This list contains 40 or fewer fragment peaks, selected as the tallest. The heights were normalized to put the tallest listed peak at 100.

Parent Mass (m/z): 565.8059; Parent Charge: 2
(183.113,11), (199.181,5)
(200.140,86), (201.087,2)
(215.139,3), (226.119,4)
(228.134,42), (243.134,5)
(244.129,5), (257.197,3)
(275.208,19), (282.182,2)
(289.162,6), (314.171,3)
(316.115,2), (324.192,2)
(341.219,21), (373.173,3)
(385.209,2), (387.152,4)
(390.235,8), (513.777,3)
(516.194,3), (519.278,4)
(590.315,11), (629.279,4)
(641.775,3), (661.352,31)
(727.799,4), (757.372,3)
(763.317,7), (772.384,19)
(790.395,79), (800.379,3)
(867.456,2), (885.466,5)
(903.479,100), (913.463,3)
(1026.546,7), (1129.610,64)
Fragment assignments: {"a2": 200.140, "EA internal": 201.087, "IE-CO internal": 215.139, "b2": 228.134, "IE internal": 243.134, "DK internal": 244.129, "y2-H2O": 257.197, "y2": 275.208, "IEA internal": 314.171, "AED internal": 316.115, "b3-NH3": 324.192, "b3": 341.219, "EDK internal": 373.173, "IEAA internal": 385.209, "AAED internal": 387.152, "y3": 390.235, "y4": 519.278, "y5": 590.315, "y6": 661.352, "y7-H2O": 772.384, "y7": 790.395, "y8-H2O": 885.466, "y8": 903.479}
Likeliest peptide: NLIEAAEDKK
Chance of being right: 0.99
Cleavages seen: 7 of 9 | Source protein: eIF-2-alpha kinase activator GCN1 (GCN1, P33892) | Taxon: Saccharomyces cerevisiae | Order taken from the database: N1-L2

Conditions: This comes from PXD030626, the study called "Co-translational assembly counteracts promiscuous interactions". Sample species: Saccharomyces cerevisiae. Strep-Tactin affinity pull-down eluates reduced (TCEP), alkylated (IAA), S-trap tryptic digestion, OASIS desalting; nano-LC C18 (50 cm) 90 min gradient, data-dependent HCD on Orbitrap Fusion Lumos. The sample: material: affinity pull-down eluate. Enzymatic digestion was performed using trypsin. Run on Orbitrap Fusion Lumos. Note that fragments of known charge are reported as if singly charged.